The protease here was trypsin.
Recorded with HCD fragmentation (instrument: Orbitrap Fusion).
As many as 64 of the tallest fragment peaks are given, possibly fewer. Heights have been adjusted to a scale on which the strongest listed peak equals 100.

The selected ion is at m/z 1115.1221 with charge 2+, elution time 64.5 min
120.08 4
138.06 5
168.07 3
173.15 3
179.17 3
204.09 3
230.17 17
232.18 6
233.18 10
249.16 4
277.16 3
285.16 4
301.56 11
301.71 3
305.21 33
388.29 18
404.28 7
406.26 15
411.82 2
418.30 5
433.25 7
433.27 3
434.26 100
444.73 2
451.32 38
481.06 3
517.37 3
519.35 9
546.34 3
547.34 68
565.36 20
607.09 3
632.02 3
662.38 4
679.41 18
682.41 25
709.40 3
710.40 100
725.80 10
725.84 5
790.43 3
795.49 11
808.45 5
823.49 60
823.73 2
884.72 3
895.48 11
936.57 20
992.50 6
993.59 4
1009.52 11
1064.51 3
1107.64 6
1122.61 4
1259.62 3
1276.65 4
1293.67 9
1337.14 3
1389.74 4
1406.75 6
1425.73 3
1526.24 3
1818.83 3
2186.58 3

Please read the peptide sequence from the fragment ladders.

The neutral mass of the precursor (m/z 1115.1221, 2+) is 2228.230 Da.

Reading from the C-terminal end, the y series starts at water plus a proton (19.018):
y1 451.32: +432.30 = K(+304.21)
y2 565.36: +114.04 = N
y3 679.41: +114.05 = N
y4 808.45: +129.04 = E
y5 895.48: +87.03 = S
y6 1009.52: +114.04 = N
y7 1122.61: +113.09 = L/I
y9 1293.67: +171.06 = possibly G + N
y10 1406.75: +113.08 = L/I
Final y -> MH+: 822.49 = a gap that this step does not resolve

b ions read from the N-terminal end; the starting point is a proton (1.007):
b1 434.26: +433.25 = E with the terminal +304.21
b2 547.34: +113.08 = L/I
b3 710.40: +163.06 = Y
b4 823.49: +113.09 = L/I
b5 936.57: +113.08 = L/I
b6 993.59: +57.02 = G
b7 1107.64: +114.05 = N

This spectrum was matched to (+304.21)-ELYLIGNLNSENNK(+304.21), which has a computed mass of 2228.230 Da. Note that the steps do not separate L from I.

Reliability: 0.99
Interpreted peaks: 434.26 = b1, 710.40 = b3, 547.34 = b2, 823.49 = b4, 451.32 = y1, 305.21 = cleaved tag, 682.41 = a3, 936.57 = b5, 565.36 = y2, 679.41 = y3, 406.26 = a1, 795.49 = a4, 895.48 = y5, 1009.52 = y6, 519.35 = a2, 1293.67 = y9, 1406.75 = y10, 992.50 = y6-NH3, 1107.64 = b7, 808.45 = y4, 662.38 = y3-NH3, 285.16 = int(IGN), 993.59 = b6, 249.16 = int(LY-CO), 1122.61 = y7, 1389.74 = y10-NH3, 1276.65 = y9-NH3, 790.43 = y4-H2O, 277.16 = int(LY)